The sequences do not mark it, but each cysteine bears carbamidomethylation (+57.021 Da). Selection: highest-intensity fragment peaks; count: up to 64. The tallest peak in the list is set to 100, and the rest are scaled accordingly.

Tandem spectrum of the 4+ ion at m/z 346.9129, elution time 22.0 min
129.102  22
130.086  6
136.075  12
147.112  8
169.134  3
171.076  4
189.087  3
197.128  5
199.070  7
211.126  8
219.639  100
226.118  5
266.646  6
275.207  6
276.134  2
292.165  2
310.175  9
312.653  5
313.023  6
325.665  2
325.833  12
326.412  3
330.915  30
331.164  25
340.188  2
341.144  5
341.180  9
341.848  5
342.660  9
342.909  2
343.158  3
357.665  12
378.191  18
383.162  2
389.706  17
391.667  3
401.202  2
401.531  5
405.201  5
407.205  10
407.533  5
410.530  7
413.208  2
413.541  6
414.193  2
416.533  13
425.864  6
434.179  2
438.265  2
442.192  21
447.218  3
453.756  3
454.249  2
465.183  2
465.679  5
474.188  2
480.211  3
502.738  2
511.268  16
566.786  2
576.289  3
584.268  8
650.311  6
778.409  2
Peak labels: 147.112: y1, 275.207: y2, 438.265: y3, 219.639: y3²⁺, 341.180: y5²⁺, 778.409: y6, 389.706: y6²⁺, 453.756: y7²⁺, 511.268: y8²⁺, 413.208: y10³⁺, 474.188: b8²⁺, 129.102: y1-H2O, 130.086: y1-NH3, 211.126: y3-NH3²⁺, 566.786: y9-H2O²⁺, 171.076: b2-CH4SO, 465.183: b8-H2O²⁺, 465.679: b8-NH3²⁺, 330.915: parent-CH4SO⁴⁺, 342.660: parent-NH3⁴⁺, 226.118: internal-PQ, 292.165: internal-YK, 341.144: internal-PQD, 136.075: Imm-Y, 331.164: parent-CH4SO⁴⁺ iso1, 342.909: parent-NH3⁴⁺ iso1, 343.158: parent-NH3⁴⁺ iso2
Top hit: M[+15.9949]SEDKPQDYKK (confidence 99%)
Mods: oxidation on M1
Elemental formula: C58H93N15O22S
Calculated monoisotopic mass: 1383.6340 Da
Cleavages seen: 8 of 10
Species: Homo sapiens
Neutral mass: 1383.622 Da
Residues whose order the peaks leave open: S2-E3, Q7-D8

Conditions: The sample was sourced from Homo sapiens. Digestion: trypsin. How were the ions fragmented? By HCD.